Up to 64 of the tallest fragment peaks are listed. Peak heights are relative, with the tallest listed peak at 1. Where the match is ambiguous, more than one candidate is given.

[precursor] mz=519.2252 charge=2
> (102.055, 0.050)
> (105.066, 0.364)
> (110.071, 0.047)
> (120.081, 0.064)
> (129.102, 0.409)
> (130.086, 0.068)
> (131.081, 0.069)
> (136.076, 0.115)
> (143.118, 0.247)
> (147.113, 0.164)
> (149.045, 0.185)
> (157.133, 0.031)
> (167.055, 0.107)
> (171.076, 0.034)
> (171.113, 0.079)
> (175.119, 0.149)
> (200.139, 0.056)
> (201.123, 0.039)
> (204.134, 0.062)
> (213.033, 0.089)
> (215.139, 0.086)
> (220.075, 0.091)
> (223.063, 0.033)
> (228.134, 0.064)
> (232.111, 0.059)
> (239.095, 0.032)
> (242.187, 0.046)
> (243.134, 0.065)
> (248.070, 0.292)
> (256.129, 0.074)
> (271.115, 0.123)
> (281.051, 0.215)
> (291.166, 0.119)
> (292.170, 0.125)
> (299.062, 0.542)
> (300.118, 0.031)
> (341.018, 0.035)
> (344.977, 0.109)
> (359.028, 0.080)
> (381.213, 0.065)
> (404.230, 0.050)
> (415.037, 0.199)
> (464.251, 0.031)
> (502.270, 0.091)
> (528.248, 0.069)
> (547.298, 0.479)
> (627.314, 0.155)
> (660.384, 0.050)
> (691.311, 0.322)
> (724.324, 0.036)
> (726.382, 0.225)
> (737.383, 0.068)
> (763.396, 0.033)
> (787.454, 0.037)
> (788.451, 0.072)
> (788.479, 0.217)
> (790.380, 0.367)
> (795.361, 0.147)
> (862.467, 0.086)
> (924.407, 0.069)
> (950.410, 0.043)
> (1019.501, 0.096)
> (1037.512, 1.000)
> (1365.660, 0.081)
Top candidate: SC[+57.0215]VYM[+15.9949]SFK
Assignment confidence: 0.99
Mods: carbamidomethylation on C2 and oxidation on M5
Precursor mass error: +0.1 ppm
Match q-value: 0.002
Observed mass: 1036.436 Da
Residues whose order the peaks leave open: S6-F7
Peak assignments: {"147.113": "y1", "381.213": "y3", "528.248": "y4", "691.311": "y5", "790.380": "y6", "950.410": "y7", "248.070": "b2", "129.102": "y1-H2O", "130.086": "y1-NH3", "464.251": "y4-CH4SO", "627.314": "y5-CH4SO", "726.382": "y6-CH4SO", "220.075": "a2", "120.081": "F immonium", "136.076": "Y immonium"}

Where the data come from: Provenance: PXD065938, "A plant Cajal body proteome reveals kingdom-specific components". This sample is of Nicotiana benthamiana origin. The sample: material: leaf nuclear fractions and isolated Cajal bodies; extract: fluorescence-activated sorted nuclei and particles, crosslink reversed; method: label-free, Orbitrap Exploris 480, top20 HCD; pooled peak list. The protease here was trypsin. Fragment m/z values are singly charged equivalents where a charge could be assigned, and as recorded otherwise.